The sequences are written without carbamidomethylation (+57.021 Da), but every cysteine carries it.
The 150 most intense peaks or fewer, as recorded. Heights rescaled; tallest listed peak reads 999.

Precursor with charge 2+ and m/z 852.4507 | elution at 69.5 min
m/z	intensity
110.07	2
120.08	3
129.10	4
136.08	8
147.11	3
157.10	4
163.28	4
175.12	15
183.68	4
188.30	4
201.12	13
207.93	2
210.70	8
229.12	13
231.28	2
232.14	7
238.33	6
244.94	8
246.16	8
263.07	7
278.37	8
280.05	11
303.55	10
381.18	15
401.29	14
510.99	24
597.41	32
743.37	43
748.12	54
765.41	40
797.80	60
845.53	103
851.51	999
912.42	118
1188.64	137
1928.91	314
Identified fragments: [(175.12, "y1"), (401.29, "y3"), (597.41, "y5"), (845.53, "y7"), (1188.64, "y10"), (229.12, "b2"), (201.12, "a2"), (120.08, "imm F")]
Peptide candidates:
1. DLTSVNNDTFPVIIR - 90%
Elemental formula: C75H122N20O25
Monoisotopic mass: 1702.8890 Da
Matched intensity: 16%
Backbone bonds with an ion: 6 of 14
Observed mass: 1702.887 Da
Residues whose order the peaks leave open: D1-L2, T3-V5, N6-D8, T9-F10, P11-V12

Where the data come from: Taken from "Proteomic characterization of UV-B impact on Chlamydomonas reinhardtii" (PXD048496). Species of origin: Chlamydomonas reinhardtii. Proteins were subjected to digestion with trypsin. Measured on Q Exactive HF.